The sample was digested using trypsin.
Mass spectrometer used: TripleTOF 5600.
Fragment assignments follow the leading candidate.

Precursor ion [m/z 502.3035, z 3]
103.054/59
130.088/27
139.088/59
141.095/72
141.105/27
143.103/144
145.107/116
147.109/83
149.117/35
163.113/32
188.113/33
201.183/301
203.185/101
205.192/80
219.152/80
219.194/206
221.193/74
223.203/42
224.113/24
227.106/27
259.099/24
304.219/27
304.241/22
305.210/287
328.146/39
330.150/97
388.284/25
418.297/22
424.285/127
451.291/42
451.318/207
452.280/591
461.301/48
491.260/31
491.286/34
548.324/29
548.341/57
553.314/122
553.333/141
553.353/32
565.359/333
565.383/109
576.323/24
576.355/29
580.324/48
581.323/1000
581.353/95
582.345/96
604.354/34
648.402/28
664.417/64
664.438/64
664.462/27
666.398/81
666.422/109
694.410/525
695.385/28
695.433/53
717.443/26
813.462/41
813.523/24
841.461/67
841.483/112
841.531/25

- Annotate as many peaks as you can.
  451.318	y1
565.359	y2
664.438	y3
452.280	b1
581.323	b2
694.410	b3
841.483	b4
548.341	y2-17
424.285	a1
553.333	a2
666.422	a3

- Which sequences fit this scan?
  - [+304.2054]-FELFVNK[+304.2054] (99%)

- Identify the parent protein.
  Lysine--tRNA ligase (Ahy_A01g001534, A0A445ENV4), residues 541 to 547; the same sequence is also encoded elsewhere (other genes: 1).

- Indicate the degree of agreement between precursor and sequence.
  Taking 502.3043 as the calculated m/z, the error equals -1.6 ppm.